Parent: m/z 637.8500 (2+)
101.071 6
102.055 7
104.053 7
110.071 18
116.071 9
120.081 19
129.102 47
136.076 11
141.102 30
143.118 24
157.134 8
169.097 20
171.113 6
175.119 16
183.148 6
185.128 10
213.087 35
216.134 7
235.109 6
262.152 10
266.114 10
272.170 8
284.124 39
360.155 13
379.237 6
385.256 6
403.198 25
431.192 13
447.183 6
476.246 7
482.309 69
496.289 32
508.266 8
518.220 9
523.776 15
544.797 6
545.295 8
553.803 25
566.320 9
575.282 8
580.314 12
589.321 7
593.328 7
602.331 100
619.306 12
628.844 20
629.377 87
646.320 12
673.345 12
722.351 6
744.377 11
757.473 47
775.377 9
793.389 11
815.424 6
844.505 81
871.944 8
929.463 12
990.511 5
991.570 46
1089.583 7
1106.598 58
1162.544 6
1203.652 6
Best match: APDFSKFPRLP
Est. probability: 0.99
Formula: C61H91N15O15; Monoisotopic mass: 1273.6819 Da; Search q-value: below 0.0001; From protein: 1,4-dihydroxy-2-naphthoyl-CoA synthase (menB, B2UMY4); Position in protein: 264-274; Neutral mass: 1273.685 Da; Residues whose order the peaks leave open: none
Interpreted peaks: 116.071 y1, 120.081 imm F, 141.102 a2, 169.097 b2, 213.087 internal PD, 216.134 internal SK, 235.109 internal FS, 266.114 b3-H2O, 284.124 b3, 360.155 internal PDF, 379.237 y6(2+), 385.256 y3, 403.198 a4, 431.192 b4, 482.309 y4, 496.289 y8(2+), 518.220 b5, 523.776 b9(2+), 544.797 y9-H2O(2+), 545.295 y9-NH3(2+), 553.803 y9(2+), 575.282 internal PDFSK, 580.314 b10(2+), 593.328 y10-H2O(2+), 602.331 y10(2+), 628.844 p-H2O(2+), 629.377 y5, 646.320 b6, 722.351 internal PDFSKF, 757.473 y6, 775.377 b7-H2O, 793.389 b7, 844.505 y7, 991.570 y8, 1089.583 y9-NH3, 1106.598 y9, 1203.652 y10

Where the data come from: This one is from Akkermansia muciniphila ATCC BAA-835. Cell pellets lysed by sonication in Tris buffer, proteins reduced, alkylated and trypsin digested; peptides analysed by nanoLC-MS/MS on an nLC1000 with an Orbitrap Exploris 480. Sample conditions: strain: MucT (ATCC BAA-835); material: cells; medium: basal medium; treatment: vehicle control; time: 12 h. The digestion used trypsin. The instrument was Orbitrap Exploris 480, and the fragmentation method was HCD.